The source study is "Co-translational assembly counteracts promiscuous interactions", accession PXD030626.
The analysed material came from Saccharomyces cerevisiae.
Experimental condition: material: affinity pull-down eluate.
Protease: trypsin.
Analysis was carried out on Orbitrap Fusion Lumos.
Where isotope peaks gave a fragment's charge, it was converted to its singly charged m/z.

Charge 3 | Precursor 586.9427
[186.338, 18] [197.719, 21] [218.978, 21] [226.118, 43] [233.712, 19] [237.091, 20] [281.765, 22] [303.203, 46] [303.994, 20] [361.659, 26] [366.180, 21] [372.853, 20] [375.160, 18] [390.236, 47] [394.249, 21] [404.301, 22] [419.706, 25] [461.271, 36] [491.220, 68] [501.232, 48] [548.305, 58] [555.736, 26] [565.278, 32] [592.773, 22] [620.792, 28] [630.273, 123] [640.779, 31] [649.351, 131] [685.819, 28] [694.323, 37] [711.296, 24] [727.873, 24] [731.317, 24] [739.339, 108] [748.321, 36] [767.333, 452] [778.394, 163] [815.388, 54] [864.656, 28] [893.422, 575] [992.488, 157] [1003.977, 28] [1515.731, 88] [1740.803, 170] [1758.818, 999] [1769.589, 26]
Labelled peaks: y3 +GVK at 303.203, y4 +S at 390.236, y5 +A at 461.271, y6 +S at 548.305, y7 +T at 649.351, y8 +E at 778.394, y9 +D at 893.422, y10 +V at 992.488, y11(2+) +H at 565.278, y13(2+) +EE at 694.323, y14 +K at 1515.731, y15(2+) +N at 815.388, b4 at 501.232, b5 +E at 630.273, b6 +H at 767.333, b8(2+) +VD at 491.220, b9(2+) +E at 555.736, y12-H2O(2+) at 620.792, b6-H2O(2+) at 375.160, b11-H2O(2+) at 640.779, b14-H2O(2+) at 748.321, a6 at 739.339, precursor at 1758.818, EHV internal at 366.180
ID: (ac)-SNKEEHVDETSASGVK 0.99
Mass error: -0.3 ppm
Explained intensity: 83%
Bonds covered: 13 of 15
Protein match: Bud site selection protein 14 (BUD14, P27637)
Position in protein: 2-17
Organism: Saccharomyces cerevisiae
Precursor neutral mass: 1757.806 Da
Order not shown by the fragments: G14-K16